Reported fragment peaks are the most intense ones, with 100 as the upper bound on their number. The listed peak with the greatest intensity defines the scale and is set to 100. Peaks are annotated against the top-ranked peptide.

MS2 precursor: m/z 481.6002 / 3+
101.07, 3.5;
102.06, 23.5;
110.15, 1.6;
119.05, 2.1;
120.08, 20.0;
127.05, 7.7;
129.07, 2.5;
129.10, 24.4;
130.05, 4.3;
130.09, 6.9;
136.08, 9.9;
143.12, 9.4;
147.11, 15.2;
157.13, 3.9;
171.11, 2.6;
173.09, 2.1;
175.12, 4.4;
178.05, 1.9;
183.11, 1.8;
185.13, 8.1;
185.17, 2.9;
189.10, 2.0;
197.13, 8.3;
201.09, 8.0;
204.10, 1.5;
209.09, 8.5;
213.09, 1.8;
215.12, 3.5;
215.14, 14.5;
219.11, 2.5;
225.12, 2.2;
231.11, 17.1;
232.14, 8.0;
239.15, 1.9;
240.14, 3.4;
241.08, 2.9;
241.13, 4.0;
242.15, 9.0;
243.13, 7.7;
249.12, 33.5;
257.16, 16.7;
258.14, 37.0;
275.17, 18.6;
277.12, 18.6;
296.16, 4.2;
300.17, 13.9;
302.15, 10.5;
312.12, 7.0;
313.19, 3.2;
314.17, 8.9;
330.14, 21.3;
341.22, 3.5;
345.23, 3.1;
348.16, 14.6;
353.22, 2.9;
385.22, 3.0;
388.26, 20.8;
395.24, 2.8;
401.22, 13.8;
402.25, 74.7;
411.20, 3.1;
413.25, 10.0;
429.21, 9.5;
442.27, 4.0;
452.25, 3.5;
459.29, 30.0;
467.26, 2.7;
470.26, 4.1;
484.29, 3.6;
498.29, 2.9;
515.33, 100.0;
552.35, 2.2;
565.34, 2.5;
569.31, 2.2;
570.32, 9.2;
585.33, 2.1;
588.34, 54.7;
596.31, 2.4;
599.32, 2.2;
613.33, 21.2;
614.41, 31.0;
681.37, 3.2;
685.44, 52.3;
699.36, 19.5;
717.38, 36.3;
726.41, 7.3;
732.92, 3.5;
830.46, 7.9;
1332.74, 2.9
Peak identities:
mz,ion
101.07,immonium Q
102.06,immonium E
129.10,y_1-H2O
130.09,y_1-NH3
147.11,y_1
257.16,y_2-H2O
258.14,y_2-NH3
275.17,y_2
296.16,int LAE-H2O
300.17,b_2
313.19,int ALQ
314.17,int LAE
388.26,y_3
395.24,b_3-H2O
413.25,b_3
442.27,y_4-NH3
459.29,y_4
467.26,b_4-NH3
484.29,b_4
570.32,y_5-H2O
588.34,y_5
596.31,b_5-NH3
613.33,b_5
699.36,y_6-H2O
717.38,y_6
726.41,b_6
830.46,y_7
Call: [+57.0215]-NKLAELEEALQK [likely] / NK[+57.0215]LAELEEALQK [long shot]
Observed mass: 1441.779 Da

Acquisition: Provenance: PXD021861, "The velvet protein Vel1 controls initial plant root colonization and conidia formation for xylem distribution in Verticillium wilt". The sample analysed here came from Verticillium dahliae JR2. Peptides were produced with trypsin as the protease. The instrument used was Q Exactive HF. Where isotope peaks gave a fragment's charge, it was converted to its singly charged m/z.